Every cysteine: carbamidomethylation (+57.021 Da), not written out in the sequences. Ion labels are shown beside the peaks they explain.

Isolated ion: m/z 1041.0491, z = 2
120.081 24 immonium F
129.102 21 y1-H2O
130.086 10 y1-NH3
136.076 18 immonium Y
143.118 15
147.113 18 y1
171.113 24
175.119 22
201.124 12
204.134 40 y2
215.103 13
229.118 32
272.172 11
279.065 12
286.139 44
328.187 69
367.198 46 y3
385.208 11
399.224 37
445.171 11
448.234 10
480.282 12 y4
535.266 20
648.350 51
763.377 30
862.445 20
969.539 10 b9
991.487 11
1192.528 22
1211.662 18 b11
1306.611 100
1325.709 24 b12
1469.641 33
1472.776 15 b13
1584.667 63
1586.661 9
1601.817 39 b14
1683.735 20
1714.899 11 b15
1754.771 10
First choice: AAISLLRDELENFEIYGK
Chance of being right: 0.90
Modifications: none
Precursor error: -0.2 ppm
Matched intensity: 30%
Bonds covered: 8 of 17
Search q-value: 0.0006
Protein match: SFRICE_003950 (LOC118266917, A0A2H1WK56)
Position in protein: 68-85
Taxon: Spodoptera frugiperda
Measured neutral mass: 2080.084 Da

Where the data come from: The study's record names Spodoptera frugiperda and Trichoplusia ni. Recorded for this sample: strain: Sf21; material: cells; extract: tryptic peptides, high pH reversed-phase prefractionated; method: MaxQuant Andromeda peak list, HCD FTMS. enzyme=trypsin. Processing: isotope clusters collapsed and converted to charge 1; other peaks left as measured.